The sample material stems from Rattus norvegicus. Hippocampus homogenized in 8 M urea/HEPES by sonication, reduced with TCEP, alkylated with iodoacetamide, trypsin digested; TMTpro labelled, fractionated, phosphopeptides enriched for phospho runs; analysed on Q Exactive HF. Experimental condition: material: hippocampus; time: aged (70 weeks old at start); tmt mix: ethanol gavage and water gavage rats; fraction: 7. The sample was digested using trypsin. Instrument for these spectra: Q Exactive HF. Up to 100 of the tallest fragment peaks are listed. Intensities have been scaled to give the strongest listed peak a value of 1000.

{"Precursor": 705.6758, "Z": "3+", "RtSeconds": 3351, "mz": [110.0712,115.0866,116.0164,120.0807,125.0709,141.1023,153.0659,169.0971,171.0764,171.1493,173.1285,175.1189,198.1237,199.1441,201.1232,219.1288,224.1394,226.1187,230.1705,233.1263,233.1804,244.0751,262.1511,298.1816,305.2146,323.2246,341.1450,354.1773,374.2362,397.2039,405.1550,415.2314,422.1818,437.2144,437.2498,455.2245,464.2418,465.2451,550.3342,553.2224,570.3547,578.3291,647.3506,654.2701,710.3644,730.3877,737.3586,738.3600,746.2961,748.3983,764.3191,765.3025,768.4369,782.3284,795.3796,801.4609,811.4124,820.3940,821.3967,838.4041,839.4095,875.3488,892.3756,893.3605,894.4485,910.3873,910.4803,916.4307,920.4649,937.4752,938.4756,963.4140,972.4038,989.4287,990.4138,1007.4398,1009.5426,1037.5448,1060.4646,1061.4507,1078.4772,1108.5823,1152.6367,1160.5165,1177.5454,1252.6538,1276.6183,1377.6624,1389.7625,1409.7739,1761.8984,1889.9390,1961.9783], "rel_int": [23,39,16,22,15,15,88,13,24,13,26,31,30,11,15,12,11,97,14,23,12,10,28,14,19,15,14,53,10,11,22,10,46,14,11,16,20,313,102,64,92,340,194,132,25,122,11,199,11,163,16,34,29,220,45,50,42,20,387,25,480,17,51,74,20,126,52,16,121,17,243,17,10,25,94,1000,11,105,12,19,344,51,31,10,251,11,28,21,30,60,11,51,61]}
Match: [TMTpro]-C[Carbamidomethyl]IC[Carbamidomethyl]TVVAPQQTMC[Carbamidomethyl]SR - very strong, 99%
Modified residues: a TMTpro tag on the N-terminus, carbamidomethylation on C1, carbamidomethylation on C3 and carbamidomethylation on C13 | Mass error: -0.5 ppm | Explained intensity: 78% | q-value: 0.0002 | Source protein: Noelin (Olfm1, Q62609) | Protein positions: 73-87 | Residues whose order the peaks leave open: none
Marked peaks: 1007.44 (y8) | 839.41 (b4) | 821.40 (b4-H2O) | 1078.48 (y9) | 578.33 (b2) | 465.25 (b1) | 1177.55 (y10) | 938.48 (b5) | 782.33 (y6) | 738.36 (b3) | 654.27 (y5) | 910.39 (y7) | 920.46 (b5-H2O) | 1037.54 (b6) | 550.33 (a2) | 226.12 (PQ internal) | 990.41 (y8-NH3) | 893.36 (y7-NH3) | 553.22 (y4) | 354.18 (PQQ internal) | 910.48 (a5) | 1108.58 (b7) | 892.38 (y7-H2O) | 422.18 (y3) | 811.41 (a4) | 765.30 (y6-NH3) | 175.12 (y1) | 198.12 (PQ-CO internal) | 1276.62 (y11) | 262.15 (y2) | 173.13 (TV-CO internal) | 710.36 (a3) | 989.43 (y8-H2O) | 405.16 (y3-NH3) | 1377.66 (y12) | 1061.45 (y9-NH3) | 305.21 (intact tag) | 455.22 (PQQT internal) | 764.32 (y6-H2O) | 141.10 (AP-CO internal) | 201.12 (TV internal) | 171.15 (VV-CO internal) | 169.10 (AP internal) | 1060.46 (y9-H2O) | 199.14 (VV internal) | 437.25 (a1) | 746.30 (PQQTMC[Carbamidomethyl] internal) | 1160.52 (y10-NH3)